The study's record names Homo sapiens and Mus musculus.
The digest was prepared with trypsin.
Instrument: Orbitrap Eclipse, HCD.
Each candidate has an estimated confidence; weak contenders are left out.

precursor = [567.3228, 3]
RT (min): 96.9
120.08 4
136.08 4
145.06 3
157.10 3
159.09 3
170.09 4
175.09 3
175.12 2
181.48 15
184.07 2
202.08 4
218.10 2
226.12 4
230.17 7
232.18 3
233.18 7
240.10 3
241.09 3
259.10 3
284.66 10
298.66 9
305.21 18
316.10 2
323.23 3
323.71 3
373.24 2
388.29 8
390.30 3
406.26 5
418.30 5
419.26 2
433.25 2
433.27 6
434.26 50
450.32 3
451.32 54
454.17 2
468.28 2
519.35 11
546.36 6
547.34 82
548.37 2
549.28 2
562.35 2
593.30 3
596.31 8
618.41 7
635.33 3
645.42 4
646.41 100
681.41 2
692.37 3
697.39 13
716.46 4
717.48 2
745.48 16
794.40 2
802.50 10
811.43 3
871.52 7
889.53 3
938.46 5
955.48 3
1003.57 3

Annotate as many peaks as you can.
y1+ +K(+304.21): 451.32
y3+ +MD: 697.39
y4+ +N: 811.43
y6+ +GS: 955.48
b1+ +(+304.21)-E: 434.26
b2+ +I: 547.34
b3+ +V: 646.41
b4+ +V: 745.48
b5+ +G: 802.50
b6+ +S: 889.53
b7+ +N: 1003.57
y4-NH3+: 794.40
y6-NH3+: 938.46
b6-H2O+: 871.52
a1+: 406.26
a2+: 519.35
a3+: 618.41
a4+: 717.48
GS internal: 145.06
VG internal: 157.10
SN-H2O internal: 184.07
SN internal: 202.08
GSN-H2O internal: 241.09
GSN internal: 259.10
intact tag: 305.21

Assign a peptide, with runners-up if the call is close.
(+304.21)-EIVVGSNMDK(+304.21)
Chance of being right: 99%

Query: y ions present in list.
y1, y3, y4 and y6.

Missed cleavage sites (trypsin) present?
The peptide contains none.

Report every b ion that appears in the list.
b1, b2, b3, b4, b5, b6 and b7.

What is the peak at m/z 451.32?
m/z: 451.32 | Ion: y1+ | Description: the last residue (K), charge 1+